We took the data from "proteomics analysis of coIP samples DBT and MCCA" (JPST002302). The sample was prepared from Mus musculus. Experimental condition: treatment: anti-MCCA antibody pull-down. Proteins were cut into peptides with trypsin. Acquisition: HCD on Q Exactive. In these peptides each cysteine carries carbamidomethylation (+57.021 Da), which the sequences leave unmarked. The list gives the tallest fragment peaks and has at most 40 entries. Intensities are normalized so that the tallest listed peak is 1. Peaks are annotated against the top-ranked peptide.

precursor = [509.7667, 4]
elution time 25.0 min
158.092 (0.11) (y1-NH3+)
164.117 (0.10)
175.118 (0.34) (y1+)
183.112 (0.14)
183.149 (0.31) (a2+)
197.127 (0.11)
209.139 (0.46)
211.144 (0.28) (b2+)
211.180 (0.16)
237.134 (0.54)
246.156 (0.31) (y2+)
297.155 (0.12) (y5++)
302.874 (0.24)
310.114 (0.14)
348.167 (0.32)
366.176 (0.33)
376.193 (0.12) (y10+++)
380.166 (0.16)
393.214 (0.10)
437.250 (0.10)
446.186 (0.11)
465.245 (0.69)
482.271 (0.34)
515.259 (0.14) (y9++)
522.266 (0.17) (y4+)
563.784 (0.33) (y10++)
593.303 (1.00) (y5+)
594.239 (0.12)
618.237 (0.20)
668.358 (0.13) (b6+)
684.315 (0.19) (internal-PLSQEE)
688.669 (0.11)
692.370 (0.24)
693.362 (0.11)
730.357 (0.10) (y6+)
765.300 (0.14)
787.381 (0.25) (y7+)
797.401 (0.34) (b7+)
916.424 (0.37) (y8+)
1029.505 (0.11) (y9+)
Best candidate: IPLSQEEIPLQ[Deamidated]GHAFEAR, probability 99%
Modifications: deamidation on Q11 | Elemental formula: C91H142N24O29 | Monoisotopic mass: 2035.0375 Da | Error: +0.1 ppm | Intensity explained: 49% | Backbone bonds with an ion: 12 of 17 | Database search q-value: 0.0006 | Protein match: Methylcrotonoyl-CoA carboxylase subunit alpha, mitochondrial (Mccc1, Q99MR8) | Residues: 364-381 | Observed mass: 2035.038 Da